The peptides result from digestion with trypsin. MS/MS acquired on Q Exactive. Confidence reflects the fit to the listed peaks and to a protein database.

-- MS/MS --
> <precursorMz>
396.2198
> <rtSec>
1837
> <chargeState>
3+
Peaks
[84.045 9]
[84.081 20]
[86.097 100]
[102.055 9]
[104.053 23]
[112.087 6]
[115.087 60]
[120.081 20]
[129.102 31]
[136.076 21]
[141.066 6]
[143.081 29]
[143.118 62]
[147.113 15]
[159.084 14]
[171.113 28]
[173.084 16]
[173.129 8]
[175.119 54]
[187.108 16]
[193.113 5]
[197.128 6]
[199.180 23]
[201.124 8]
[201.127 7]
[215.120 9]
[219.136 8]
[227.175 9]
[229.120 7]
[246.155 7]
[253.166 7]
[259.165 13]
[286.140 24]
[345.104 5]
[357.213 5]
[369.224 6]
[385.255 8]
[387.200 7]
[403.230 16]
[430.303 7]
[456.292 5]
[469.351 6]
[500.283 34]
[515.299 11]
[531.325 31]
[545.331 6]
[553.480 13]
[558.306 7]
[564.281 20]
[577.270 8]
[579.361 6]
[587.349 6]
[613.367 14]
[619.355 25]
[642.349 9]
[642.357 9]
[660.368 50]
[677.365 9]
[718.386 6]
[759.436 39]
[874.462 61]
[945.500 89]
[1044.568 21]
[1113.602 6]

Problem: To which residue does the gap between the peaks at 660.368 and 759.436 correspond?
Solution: A gap of 99.068 fits valine (V), residue mass 99.068.

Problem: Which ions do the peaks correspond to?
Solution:
- 175.119: y1
- 403.230: y3
- 531.325: y4
- 660.368: y5
- 759.436: y6
- 874.462: y7
- 945.500: y8
- 1044.568: y9
- 558.306: y10^2
- 143.081: b2
- 193.113: y3-H2O^2
- 642.357: y5-H2O
- 115.087: a2
- 143.118: internal-AV-CO
- 171.113: internal-AV
- 201.124: internal-VE-CO
- 229.120: internal-VE
- 286.140: internal-VAD
- 357.213: internal-VEK
- 84.045: Imm-E-H2O
- 84.081: Imm-K-NH3
- 86.097: Imm-L/I
- 102.055: Imm-E
- 112.087: Imm-R-NH3

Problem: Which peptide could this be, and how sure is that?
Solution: AAVADVEKLDR (99%)

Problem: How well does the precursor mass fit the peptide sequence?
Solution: +1.9 ppm, based on a calculated m/z of 396.2191.

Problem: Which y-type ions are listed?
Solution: y1, y3, y4, y5, y6, y7, y8, y9 and y10.